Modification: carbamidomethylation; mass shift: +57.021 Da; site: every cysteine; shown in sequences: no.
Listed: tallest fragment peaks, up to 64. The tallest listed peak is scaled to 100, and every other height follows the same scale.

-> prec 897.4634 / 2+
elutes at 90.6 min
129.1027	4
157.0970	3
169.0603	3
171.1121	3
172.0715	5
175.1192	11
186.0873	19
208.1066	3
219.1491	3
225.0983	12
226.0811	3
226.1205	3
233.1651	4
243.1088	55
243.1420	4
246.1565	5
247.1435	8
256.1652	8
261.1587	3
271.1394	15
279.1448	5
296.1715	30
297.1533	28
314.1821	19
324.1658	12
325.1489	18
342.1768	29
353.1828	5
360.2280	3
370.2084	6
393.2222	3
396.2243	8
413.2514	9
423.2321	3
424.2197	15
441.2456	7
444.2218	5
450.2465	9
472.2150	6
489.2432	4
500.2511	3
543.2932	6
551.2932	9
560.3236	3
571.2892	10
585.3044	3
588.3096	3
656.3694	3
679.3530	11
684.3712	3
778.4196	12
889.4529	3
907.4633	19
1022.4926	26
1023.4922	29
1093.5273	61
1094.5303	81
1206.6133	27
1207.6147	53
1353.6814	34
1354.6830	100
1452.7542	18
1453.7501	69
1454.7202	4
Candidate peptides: {"ANGVVFIADEVQTGFAR": 0.95}
Mods: none; Monoisotopic mass: 1792.9108 Da; Share of listed intensity explained: 65%; Cleavages seen: 15 of 16; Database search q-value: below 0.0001; From protein: 4-aminobutyrate aminotransferase (gabT, A0A4Y4B4Y3); Location: 261-277
What each peak is: int GV-CO (129.1027); int GV (157.0970); b2-NH3 (169.0603); int NG (172.0715); y1 (175.1192); b2 (186.0873); int VF-CO (219.1491); b3-H2O (225.0983); b3-NH3 (226.0811); int FI-CO (233.1651); b3 (243.1088); y2 (246.1565); int VF (247.1435); int GVV (256.1652); int FI (261.1587); int NGV (271.1394); a4 (314.1821); b4-H2O (324.1658); b4-NH3 (325.1489); b4 (342.1768); int VFI (360.2280); int NGVV (370.2084); y3 (393.2222); a5 (413.2514); b5-H2O (423.2321); b5-NH3 (424.2197); b5 (441.2456); y4 (450.2465); y5 (551.2932); b6-NH3 (571.2892); b6 (588.3096); y6 (679.3530); b7-NH3 (684.3712); y7 (778.4196); y8-H2O (889.4529); y8 (907.4633); y9 (1022.4926); y9 isotope (1023.4922); y10 (1093.5273); y10 isotope (1094.5303); y11 (1206.6133); y12 (1353.6814); y13 (1452.7542)

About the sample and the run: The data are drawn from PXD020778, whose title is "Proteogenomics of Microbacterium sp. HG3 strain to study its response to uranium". The origin of the sample is Microbacterium sp. The sample: strain: HG3. The proteins were cleaved with trypsin. Data acquired on Q Exactive HF.